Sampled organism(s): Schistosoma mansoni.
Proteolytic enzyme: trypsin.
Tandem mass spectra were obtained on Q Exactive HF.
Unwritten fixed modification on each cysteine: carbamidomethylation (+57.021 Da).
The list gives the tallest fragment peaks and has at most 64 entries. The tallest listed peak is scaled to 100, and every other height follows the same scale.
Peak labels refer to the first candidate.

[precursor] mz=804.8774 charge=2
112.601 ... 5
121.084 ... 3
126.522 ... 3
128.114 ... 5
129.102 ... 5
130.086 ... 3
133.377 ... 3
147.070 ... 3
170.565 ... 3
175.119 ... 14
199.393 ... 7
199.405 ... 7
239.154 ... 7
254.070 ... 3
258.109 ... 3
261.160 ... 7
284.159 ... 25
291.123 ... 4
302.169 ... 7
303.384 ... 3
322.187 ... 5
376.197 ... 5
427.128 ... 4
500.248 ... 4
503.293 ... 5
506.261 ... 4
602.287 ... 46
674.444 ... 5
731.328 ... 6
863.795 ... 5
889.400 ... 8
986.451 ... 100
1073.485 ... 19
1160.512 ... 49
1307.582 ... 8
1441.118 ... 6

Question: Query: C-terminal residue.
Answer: That is arginine (R).

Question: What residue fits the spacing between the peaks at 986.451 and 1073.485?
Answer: Between the peaks lies a gap of 87.034, matching serine (S), for which the residue mass is 87.032.

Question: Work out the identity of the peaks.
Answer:
| m/z | ion |
|---|---|
| 175.119 | y_1 |
| 261.160 | int LF |
| 284.159 | b_3-H2O |
| 302.169 | b_3 |
| 376.197 | y_3 |
| 602.287 | y_5 |
| 731.328 | y_6 |
| 889.400 | y_8 |
| 986.451 | y_9 |
| 1073.485 | y_10 |
| 1160.512 | y_11 |
| 1307.582 | y_12 |

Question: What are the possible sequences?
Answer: STLFSSPSAEPENSR, probability 99%

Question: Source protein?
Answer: Calponin-homology (CH) domain-containing protein (A0A5K4F2Q4), residues 3902 to 3916 (not unique: other genes encoding it, 2).

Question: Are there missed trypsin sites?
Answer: No missed sites.